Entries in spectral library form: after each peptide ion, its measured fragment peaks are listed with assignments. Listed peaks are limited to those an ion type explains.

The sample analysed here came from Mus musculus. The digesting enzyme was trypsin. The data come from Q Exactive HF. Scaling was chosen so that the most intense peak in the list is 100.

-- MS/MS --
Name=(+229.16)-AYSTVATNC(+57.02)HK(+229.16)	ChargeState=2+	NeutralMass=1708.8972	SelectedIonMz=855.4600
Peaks
moz: 110.072 | y: 13.0 | annotation: Imm-H
moz: 133.043 | y: 1.7 | annotation: Imm-C(cam)
moz: 136.076 | y: 1.8 | annotation: Imm-Y
moz: 230.170 | y: 100.0 | annotation: cleaved tag
moz: 273.213 | y: 23.0 | annotation: a1
moz: 298.098 | y: 3.0 | annotation: int C(+57.02)H
moz: 301.208 | y: 39.4 | annotation: b1
moz: 376.276 | y: 33.5 | annotation: y1
moz: 436.276 | y: 10.0 | annotation: a2
moz: 464.271 | y: 19.6 | annotation: b2
moz: 513.335 | y: 18.0 | annotation: y2
moz: 523.308 | y: 4.9 | annotation: a3
moz: 533.293 | y: 2.4 | annotation: b3-18
moz: 551.304 | y: 17.6 | annotation: b3
moz: 624.357 | y: 8.2 | annotation: a4
moz: 634.342 | y: 10.0 | annotation: b4-18
moz: 652.352 | y: 27.8 | annotation: b4
moz: 673.367 | y: 11.0 | annotation: y3
moz: 723.425 | y: 7.0 | annotation: a5
moz: 733.411 | y: 5.7 | annotation: b5-18
moz: 751.420 | y: 19.5 | annotation: b5
moz: 770.382 | y: 2.1 | annotation: y4-17
moz: 787.412 | y: 8.5 | annotation: y4
moz: 822.458 | y: 15.4 | annotation: b6
moz: 888.459 | y: 10.9 | annotation: y5
moz: 905.495 | y: 2.0 | annotation: b7-18
moz: 923.503 | y: 5.9 | annotation: b7
moz: 959.494 | y: 11.6 | annotation: y6
moz: 1037.549 | y: 5.7 | annotation: b8
moz: 1058.563 | y: 3.1 | annotation: y7
moz: 1159.612 | y: 2.6 | annotation: y8
moz: 1169.583 | y: 2.9 | annotation: a9
moz: 1197.578 | y: 2.0 | annotation: b9
moz: 1198.579 | y: 2.7 | annotation: b9 M+1
moz: 1246.644 | y: 3.7 | annotation: y9
moz: 1409.707 | y: 2.7 | annotation: y10
moz: 1410.708 | y: 2.9 | annotation: y10 M+1
Chance of being right: 0.99

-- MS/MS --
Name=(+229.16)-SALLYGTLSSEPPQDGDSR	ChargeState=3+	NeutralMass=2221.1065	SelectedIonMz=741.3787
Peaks
moz: 102.055 | y: 7.3 | annotation: Imm-E
moz: 136.076 | y: 56.2 | annotation: Imm-Y
moz: 158.093 | y: 7.9 | annotation: y1-17
moz: 175.119 | y: 21.5 | annotation: y1
moz: 226.119 | y: 7.2 | annotation: int PQ
moz: 230.171 | y: 62.7 | annotation: cleaved tag
moz: 262.151 | y: 76.6 | annotation: y2
moz: 317.202 | y: 7.6 | annotation: b1
moz: 387.673 | y: 7.3 | annotation: y7^2
moz: 388.240 | y: 25.0 | annotation: b2
moz: 434.200 | y: 27.4 | annotation: y4
moz: 436.200 | y: 7.8 | annotation: y8^2
moz: 438.200 | y: 5.2 | annotation: int PPQD
moz: 473.329 | y: 10.4 | annotation: a3
moz: 501.324 | y: 67.8 | annotation: b3
moz: 513.194 | y: 6.1 | annotation: int PQDGD
moz: 549.228 | y: 6.8 | annotation: y5
moz: 586.415 | y: 7.0 | annotation: a4
moz: 610.248 | y: 12.3 | annotation: int PPQDGD
moz: 614.409 | y: 100.0 | annotation: b4
moz: 677.286 | y: 7.2 | annotation: y6
moz: 774.339 | y: 17.9 | annotation: y7
moz: 777.472 | y: 23.4 | annotation: b5
moz: 834.494 | y: 31.3 | annotation: b6
moz: 853.381 | y: 5.8 | annotation: y8-18
moz: 854.373 | y: 6.3 | annotation: y8-17
moz: 871.392 | y: 50.2 | annotation: y8
moz: 917.536 | y: 24.2 | annotation: b7-18
moz: 935.543 | y: 18.3 | annotation: b7
moz: 1174.500 | y: 5.0 | annotation: y11
Chance of being right: 0.99

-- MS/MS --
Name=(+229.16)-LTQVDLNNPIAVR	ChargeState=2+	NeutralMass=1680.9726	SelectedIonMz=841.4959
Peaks
moz: 101.071 | y: 3.5 | annotation: Imm-Q
moz: 112.088 | y: 3.1 | annotation: Imm-R-17
moz: 158.093 | y: 5.3 | annotation: y1-17
moz: 175.119 | y: 26.5 | annotation: y1
moz: 230.170 | y: 100.0 | annotation: cleaved tag
moz: 282.181 | y: 6.1 | annotation: int PIA
moz: 315.259 | y: 17.1 | annotation: a1
moz: 343.254 | y: 16.9 | annotation: b1
moz: 444.302 | y: 10.1 | annotation: b2
moz: 538.334 | y: 3.5 | annotation: y5-17
moz: 544.369 | y: 3.0 | annotation: a3
moz: 555.363 | y: 9.3 | annotation: y5
moz: 572.360 | y: 12.8 | annotation: b3
moz: 643.436 | y: 3.2 | annotation: a4
moz: 652.380 | y: 4.3 | annotation: y6-17
moz: 669.406 | y: 3.1 | annotation: y6
moz: 671.435 | y: 4.8 | annotation: b4
moz: 783.450 | y: 3.4 | annotation: y7
moz: 786.458 | y: 24.0 | annotation: b5
moz: 896.533 | y: 25.9 | annotation: y8
moz: 899.542 | y: 6.9 | annotation: b6
moz: 1011.561 | y: 6.2 | annotation: y9
moz: 1013.588 | y: 7.2 | annotation: b7
moz: 1110.619 | y: 6.3 | annotation: y10
moz: 1127.628 | y: 10.8 | annotation: b8
moz: 1238.693 | y: 3.0 | annotation: y11
moz: 1339.736 | y: 8.9 | annotation: y12
Chance of being right: 0.99

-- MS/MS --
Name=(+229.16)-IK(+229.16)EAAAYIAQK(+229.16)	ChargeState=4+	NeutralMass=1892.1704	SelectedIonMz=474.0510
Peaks
moz: 101.071 | y: 2.4 | annotation: Imm-Q
moz: 136.076 | y: 62.5 | annotation: Imm-Y
moz: 230.170 | y: 30.3 | annotation: cleaved tag
moz: 244.157 | y: 5.2 | annotation: y2-17^2
moz: 315.259 | y: 2.6 | annotation: a1
moz: 343.255 | y: 4.6 | annotation: b1
moz: 350.760 | y: 2.1 | annotation: b2^2
moz: 376.276 | y: 48.0 | annotation: y1
moz: 415.281 | y: 24.3 | annotation: b3^2
moz: 450.800 | y: 48.6 | annotation: b4^2
moz: 486.319 | y: 100.0 | annotation: b5^2
moz: 487.310 | y: 17.9 | annotation: y2-17
moz: 504.335 | y: 30.1 | annotation: y2
moz: 521.837 | y: 93.8 | annotation: b6^2
moz: 558.346 | y: 3.8 | annotation: y3-17
moz: 575.372 | y: 35.0 | annotation: y3
moz: 603.369 | y: 18.2 | annotation: b7^2
moz: 688.456 | y: 2.3 | annotation: y4
moz: 829.558 | y: 2.3 | annotation: b3
moz: 900.594 | y: 3.3 | annotation: b4
moz: 943.635 | y: 1.9 | annotation: a5
moz: 971.631 | y: 8.5 | annotation: b5
moz: 1014.672 | y: 2.9 | annotation: a6
moz: 1042.668 | y: 10.4 | annotation: b6
Chance of being right: 0.99

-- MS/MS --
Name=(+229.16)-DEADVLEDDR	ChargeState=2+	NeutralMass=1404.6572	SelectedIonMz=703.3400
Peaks
moz: 112.087 | y: 13.2 | annotation: Imm-R-17
moz: 157.109 | y: 3.5 | annotation: y1-18
moz: 158.093 | y: 27.6 | annotation: y1-17
moz: 175.119 | y: 95.5 | annotation: y1
moz: 230.171 | y: 100.0 | annotation: cleaved tag
moz: 273.120 | y: 9.0 | annotation: y2-17
moz: 290.146 | y: 62.0 | annotation: y2
moz: 345.197 | y: 18.4 | annotation: b1
moz: 388.147 | y: 3.9 | annotation: y3-17
moz: 405.173 | y: 9.8 | annotation: y3
moz: 446.246 | y: 7.8 | annotation: a2
moz: 474.241 | y: 14.0 | annotation: b2
moz: 545.279 | y: 6.1 | annotation: b3
moz: 642.295 | y: 2.3 | annotation: b4-18
moz: 660.305 | y: 72.5 | annotation: b4
moz: 746.369 | y: 19.9 | annotation: y6
moz: 759.373 | y: 22.2 | annotation: b5
moz: 843.393 | y: 2.1 | annotation: y7-18
moz: 872.457 | y: 7.3 | annotation: b6
moz: 932.434 | y: 4.6 | annotation: y8
moz: 1061.477 | y: 7.4 | annotation: y9
moz: 1116.527 | y: 4.1 | annotation: b8
Chance of being right: 0.99